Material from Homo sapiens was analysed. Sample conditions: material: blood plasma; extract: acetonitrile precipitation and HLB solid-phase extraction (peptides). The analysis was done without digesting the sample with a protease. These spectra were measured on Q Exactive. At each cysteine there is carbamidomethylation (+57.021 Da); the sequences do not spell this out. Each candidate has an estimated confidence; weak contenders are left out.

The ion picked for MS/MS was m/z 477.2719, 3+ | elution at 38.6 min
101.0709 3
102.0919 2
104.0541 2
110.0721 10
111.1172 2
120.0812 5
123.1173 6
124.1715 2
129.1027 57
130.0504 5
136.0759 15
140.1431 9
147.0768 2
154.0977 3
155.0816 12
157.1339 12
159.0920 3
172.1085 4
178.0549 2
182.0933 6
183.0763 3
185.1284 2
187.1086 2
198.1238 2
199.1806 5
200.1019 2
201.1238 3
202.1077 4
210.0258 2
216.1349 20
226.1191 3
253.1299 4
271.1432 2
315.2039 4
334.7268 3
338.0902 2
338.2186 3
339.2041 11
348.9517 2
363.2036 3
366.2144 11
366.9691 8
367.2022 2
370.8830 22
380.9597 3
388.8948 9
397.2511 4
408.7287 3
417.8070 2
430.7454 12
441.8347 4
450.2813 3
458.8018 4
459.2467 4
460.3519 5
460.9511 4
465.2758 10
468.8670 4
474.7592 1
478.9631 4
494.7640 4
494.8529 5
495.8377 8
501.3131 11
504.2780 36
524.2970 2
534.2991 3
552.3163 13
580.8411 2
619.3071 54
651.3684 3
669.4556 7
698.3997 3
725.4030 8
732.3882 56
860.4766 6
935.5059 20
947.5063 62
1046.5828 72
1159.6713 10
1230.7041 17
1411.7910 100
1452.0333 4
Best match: QAAIVSKIDSRLE (almost certain, 99%)
PTMs: none
Molecular formula: C61H108N18O21
Calculated monoisotopic mass: 1428.7936 Da
Precursor mass error: +0.2 ppm
Matched intensity: 51%
Cleavages seen: 9 of 12
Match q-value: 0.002
Organism: Homo sapiens
Observed mass: 1428.794 Da
Order taken from the database: S10-E13
Assigned peaks:
1046.5828 y9
947.5063 y8
732.3882 y6
619.3071 y5
504.2780 y4
216.1349 internal-SK
1230.7041 y11
552.3163 b6-H2O
430.7454 y7 2+
157.1339 internal-AI-CO
366.2144 b4-H2O
465.2758 b5-H2O
1159.6713 y10
182.0933 b2-H2O
860.4766 y7
130.0504 y1-H2O
253.1299 b3-H2O
397.2511 b8-H2O 2+
172.1085 a2
315.2039 internal-VSK
101.0709 a1
183.0763 b2-NH3
651.3684 y12 2+
185.1284 internal-AI
367.2022 b4-NH3
200.1019 b2
187.1086 internal-VS
271.1432 b3
198.1238 internal-SK-H2O